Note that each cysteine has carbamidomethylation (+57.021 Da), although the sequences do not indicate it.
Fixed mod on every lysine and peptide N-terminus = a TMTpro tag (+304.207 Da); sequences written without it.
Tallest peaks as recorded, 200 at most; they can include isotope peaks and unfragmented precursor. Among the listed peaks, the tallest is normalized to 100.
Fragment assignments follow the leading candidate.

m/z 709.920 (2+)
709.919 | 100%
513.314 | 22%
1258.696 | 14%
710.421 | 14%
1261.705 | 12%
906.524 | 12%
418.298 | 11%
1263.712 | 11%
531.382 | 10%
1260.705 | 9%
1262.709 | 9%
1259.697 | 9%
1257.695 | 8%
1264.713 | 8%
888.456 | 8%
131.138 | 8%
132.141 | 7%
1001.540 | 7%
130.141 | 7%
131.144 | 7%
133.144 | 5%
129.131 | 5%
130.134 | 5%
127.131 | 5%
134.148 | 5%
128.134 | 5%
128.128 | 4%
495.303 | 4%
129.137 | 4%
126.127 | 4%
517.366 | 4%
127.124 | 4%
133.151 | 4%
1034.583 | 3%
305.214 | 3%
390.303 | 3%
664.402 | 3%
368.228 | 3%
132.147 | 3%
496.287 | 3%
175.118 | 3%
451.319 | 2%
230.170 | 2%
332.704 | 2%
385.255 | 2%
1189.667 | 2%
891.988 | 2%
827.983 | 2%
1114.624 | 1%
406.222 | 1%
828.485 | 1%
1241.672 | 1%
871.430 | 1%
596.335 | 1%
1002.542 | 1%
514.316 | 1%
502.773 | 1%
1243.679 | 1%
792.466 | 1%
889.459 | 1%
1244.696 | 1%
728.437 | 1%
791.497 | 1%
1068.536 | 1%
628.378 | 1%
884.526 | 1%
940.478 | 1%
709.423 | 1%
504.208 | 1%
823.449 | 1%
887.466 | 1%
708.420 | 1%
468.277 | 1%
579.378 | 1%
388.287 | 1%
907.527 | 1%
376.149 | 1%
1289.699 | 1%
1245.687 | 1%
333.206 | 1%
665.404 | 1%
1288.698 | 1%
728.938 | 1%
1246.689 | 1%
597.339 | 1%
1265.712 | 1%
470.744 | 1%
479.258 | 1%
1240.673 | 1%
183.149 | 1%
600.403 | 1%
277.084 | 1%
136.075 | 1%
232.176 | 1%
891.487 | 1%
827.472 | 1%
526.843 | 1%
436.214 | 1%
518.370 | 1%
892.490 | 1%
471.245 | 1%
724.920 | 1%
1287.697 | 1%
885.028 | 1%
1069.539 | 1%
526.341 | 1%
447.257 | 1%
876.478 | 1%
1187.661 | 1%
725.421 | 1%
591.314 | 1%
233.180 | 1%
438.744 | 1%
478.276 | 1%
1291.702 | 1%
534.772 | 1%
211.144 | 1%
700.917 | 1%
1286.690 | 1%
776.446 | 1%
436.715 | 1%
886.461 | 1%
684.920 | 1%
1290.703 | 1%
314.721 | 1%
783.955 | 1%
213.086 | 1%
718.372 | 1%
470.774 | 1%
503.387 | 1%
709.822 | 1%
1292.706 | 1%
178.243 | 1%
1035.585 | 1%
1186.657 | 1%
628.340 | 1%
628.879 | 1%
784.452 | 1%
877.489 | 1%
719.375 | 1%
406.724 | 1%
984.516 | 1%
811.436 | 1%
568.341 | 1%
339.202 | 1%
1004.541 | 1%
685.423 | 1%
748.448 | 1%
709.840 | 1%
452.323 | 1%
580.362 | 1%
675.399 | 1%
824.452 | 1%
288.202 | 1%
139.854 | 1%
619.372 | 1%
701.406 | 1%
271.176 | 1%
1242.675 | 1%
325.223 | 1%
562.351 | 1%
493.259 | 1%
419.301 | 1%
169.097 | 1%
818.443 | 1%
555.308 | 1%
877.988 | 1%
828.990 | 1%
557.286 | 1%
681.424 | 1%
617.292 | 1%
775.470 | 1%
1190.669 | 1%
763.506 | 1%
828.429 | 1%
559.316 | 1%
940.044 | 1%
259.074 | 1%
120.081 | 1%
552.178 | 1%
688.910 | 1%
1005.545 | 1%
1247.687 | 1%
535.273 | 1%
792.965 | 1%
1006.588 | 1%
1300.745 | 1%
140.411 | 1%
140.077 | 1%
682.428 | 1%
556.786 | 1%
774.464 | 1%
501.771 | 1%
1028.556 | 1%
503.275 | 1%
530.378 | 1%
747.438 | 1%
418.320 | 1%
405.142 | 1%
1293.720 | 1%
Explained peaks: 175.12 [y1 +R], 288.20 [y2 +L], 385.26 [y3 +P], 513.31 [y4 +Q], 628.34 [y5 +D], 888.46 [y7 +PY], 1001.54 [y8 +L], 418.30 [b1 +I], 531.38 [b2 +L], 791.50 [b4 +PY], 906.52 [b5 +D], 1034.58 [b6 +Q], 271.18 [y2-NH3], 368.23 [y3-NH3], 495.30 [y4-H2O], 496.29 [y4-NH3], 871.43 [y7-NH3], 436.21 [y7-NH3^2], 984.52 [y8-NH3], 390.30 [a1], 503.39 [a2], 763.51 [a4], 1006.59 [a6], 700.92 [precursor-H2O^2], 701.41 [precursor-NH3^2], 709.92 [precursor^2], 183.15 [internal LP-CO], 211.14 [internal LP], 339.20 [internal QPL], 376.15 [internal PYD], 504.21 [internal PYDQ], 136.08 [immonium Y], 305.21 [intact tag], 126.13 [reporter], 127.12 [reporter], 127.13 [reporter], 128.13 [reporter], 128.13 [reporter], 129.13 [reporter], 129.14 [reporter], 130.13 [reporter], 130.14 [reporter], 131.14 [reporter], 131.14 [reporter], 132.14 [reporter], 132.15 [reporter], 133.14 [reporter], 133.15 [reporter], 134.15 [reporter], 419.30 [b1+i], 436.72 [y7-NH3^2+i], 514.32 [y4+i], 710.42 [precursor^2+i], 889.46 [y7+i], 907.53 [b5+i], 1002.54 [y8+i], 1035.59 [b6+i]
Possible peptides:
* ILPYDQPLR [high]
Mods: only the fixed ones | Chemical formula: C60[13C]7H108N14[15N]2O17 | Calculated monoisotopic mass: 1417.8254 Da | Matched intensity: 64% | Taxon: Homo sapiens | Neutral mass: 1417.825 Da

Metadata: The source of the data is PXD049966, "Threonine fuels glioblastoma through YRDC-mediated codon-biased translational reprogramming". Sample origin: Homo sapiens. Conditions of this sample: strain: GSC456; material: glioblastoma stem cells; health: glioblastoma; fraction: 04. The digesting enzyme was trypsin. Instrument: Orbitrap Fusion Lumos (fragmentation by HCD).